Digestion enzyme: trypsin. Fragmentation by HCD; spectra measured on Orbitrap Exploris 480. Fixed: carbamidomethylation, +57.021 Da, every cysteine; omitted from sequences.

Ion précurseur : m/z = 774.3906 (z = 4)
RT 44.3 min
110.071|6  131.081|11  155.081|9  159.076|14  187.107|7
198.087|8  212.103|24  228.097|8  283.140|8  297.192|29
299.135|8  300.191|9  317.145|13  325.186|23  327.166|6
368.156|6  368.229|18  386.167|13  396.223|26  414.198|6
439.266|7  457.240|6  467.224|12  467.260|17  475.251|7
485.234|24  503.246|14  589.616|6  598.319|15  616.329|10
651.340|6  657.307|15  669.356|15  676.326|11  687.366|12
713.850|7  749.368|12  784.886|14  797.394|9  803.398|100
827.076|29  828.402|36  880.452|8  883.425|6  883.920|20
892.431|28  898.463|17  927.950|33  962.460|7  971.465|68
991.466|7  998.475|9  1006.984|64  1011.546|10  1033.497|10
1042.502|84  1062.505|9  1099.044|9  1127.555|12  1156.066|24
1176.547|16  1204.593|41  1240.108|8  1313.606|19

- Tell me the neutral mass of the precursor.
  M = (m/z − 1.00728) × 4 = 3093.533 Da.

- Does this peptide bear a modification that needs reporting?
  No, nothing to report.

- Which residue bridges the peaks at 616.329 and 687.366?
  Gap of 71.037 observed, consistent with residue mass 71.037 for alanine (A).

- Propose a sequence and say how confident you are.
  ASGTSVIAPGGIAASAQSAAIHNATVDRDEEK [secure, 99%]

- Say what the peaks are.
  803.398 is y24³⁺ | 1042.502 is y20²⁺ | 971.465 is y18²⁺ | 1006.984 is y19²⁺ | 1204.593 is y24²⁺ | 828.402 is y15²⁺ | 927.950 is y17²⁺ | 827.076 is y25³⁺ | 892.431 is y16²⁺ | 396.223 is int(PGGIA) | 485.234 is b6-H2O | 212.103 is int(PGG) | 1156.066 is y23²⁺ | 325.186 is int(PGGI) | 883.920 is y16-NH3²⁺ | 1313.606 is y11 | 467.260 is int(PGGIAA) | 898.463 is b11 | 1176.547 is y10 | 657.307 is y11²⁺ | 669.356 is b8-H2O | 598.319 is b7-H2O | 784.886 is y14²⁺ | 159.076 is b2 | 503.246 is b6 | 386.167 is b5-H2O | 317.145 is b4 | 1127.555 is y22²⁺ | 687.366 is b8 | 749.368 is y13²⁺ | 131.081 is a2 | 676.326 is y5 | 1033.497 is y20-H2O²⁺ | 616.329 is b7 | 1011.546 is b12 | 155.081 is int(PG) | 1062.505 is y9 | 1099.044 is y21²⁺ | 300.191 is int(SVI) | 998.475 is y19-NH3²⁺ | 1240.108 is y25²⁺ | 880.452 is b11-H2O | 283.140 is int(APGG) | 299.135 is b4-H2O | 198.087 is b3-H2O | 962.460 is y18-H2O²⁺ | 991.466 is y8 | 475.251 is a6 | 713.850 is y12²⁺ | 187.107 is int(SV) | 883.425 is y16-H2O²⁺ | 110.071 is imm. H

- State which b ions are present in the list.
  b2, b4, b6, b7, b8, b11 and b12.

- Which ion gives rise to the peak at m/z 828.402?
  The ion y15²⁺ accounts for m/z 828.402: the last 15 residues (SAAIHNATVDRDEEK), charge 2+.